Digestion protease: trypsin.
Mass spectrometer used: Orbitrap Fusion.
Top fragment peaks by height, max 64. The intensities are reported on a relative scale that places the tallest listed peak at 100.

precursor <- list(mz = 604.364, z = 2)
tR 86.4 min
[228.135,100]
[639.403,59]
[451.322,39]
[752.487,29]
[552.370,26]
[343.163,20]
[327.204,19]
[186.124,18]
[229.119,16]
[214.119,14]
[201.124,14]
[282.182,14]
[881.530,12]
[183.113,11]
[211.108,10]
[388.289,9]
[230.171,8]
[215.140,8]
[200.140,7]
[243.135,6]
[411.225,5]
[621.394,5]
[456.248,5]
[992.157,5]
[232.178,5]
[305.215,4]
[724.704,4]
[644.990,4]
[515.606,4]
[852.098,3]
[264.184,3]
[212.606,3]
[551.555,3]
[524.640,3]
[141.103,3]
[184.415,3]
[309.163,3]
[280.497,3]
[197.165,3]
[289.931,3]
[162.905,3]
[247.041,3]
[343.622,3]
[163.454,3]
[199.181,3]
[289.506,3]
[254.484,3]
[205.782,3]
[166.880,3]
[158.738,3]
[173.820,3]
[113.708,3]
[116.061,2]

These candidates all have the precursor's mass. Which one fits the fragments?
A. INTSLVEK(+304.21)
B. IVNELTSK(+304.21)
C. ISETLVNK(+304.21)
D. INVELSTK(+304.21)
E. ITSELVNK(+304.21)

Chosen: D (INVELSTK(+304.21)). Matches among the b and y ions: 2 for A, 6 for B, 2 for C, 8 for D and 2 for E.

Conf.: 99%
Peaks accounted for:
* 183.113 = int. LS-18
* 186.124 = int. NV-28
* 200.140 = a2
* 201.124 = int. LS
* 211.108 = b2-17
* 214.119 = int. NV
* 215.140 = int. EL-28
* 228.135 = b2
* 229.119 = int. VE
* 243.135 = int. EL
* 305.215 = whole tag
* 327.204 = b3
* 343.163 = int. NVE
* 451.322 = y1
* 456.248 = b4
* 552.370 = y2
* 621.394 = y3-18
* 639.403 = y3
* 752.487 = y4
* 881.530 = y5